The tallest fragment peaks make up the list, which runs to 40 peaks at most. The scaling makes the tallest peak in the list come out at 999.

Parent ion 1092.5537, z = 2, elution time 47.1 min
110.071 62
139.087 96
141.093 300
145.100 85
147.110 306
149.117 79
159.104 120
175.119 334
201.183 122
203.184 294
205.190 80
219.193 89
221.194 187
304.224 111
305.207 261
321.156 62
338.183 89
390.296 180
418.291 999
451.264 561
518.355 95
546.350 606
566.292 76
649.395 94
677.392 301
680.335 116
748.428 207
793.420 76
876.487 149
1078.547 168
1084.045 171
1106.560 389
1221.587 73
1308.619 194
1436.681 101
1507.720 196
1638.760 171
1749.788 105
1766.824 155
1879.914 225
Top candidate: (+304.21)-LQMAQSDANQINN(+0.98)LYR
Estimated probability: 99%
Other possibilities: none
Mods: an iTRAQ 8-plex tag on the N-terminus and deamidation on N13; Monoisotopic mass: 2183.0948 Da; Mass error: -0.9 ppm; Backbone bonds with an ion: 13 of 15; Stretches of unproven order: A8-Q10
Peak assignments:
110.071 62 unassigned
139.087 96 unassigned
141.093 300 unassigned
145.100 85 unassigned
147.110 306 unassigned
149.117 79 unassigned
159.104 120 unassigned
175.119 334 y1
201.183 122 unassigned
203.184 294 unassigned
205.190 80 unassigned
219.193 89 unassigned
221.194 187 unassigned
304.224 111 unassigned
305.207 261 unassigned
321.156 62 y2-NH3
338.183 89 y2
390.296 180 a1
418.291 999 b1
451.264 561 y3
518.355 95 a2
546.350 606 b2
566.292 76 y4
649.395 94 a3
677.392 301 b3
680.335 116 y5
748.428 207 b4
793.420 76 y6
876.487 149 b5
1078.547 168 b7
1084.045 171 precursor-NH3++
1106.560 389 y9
1221.587 73 y10
1308.619 194 y11
1436.681 101 y12
1507.720 196 y13
1638.760 171 y14
1749.788 105 y15-NH3
1766.824 155 y15
1879.914 225 unassigned

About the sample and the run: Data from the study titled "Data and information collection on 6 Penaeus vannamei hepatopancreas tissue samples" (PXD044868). Species of origin: Penaeus vannamei. Sample details: material: hepatopancreas; treatment: white spot syndrome virus infection; time: 12 h post infection. Peptides were generated by digestion with trypsin. MS used: Q Exactive HF.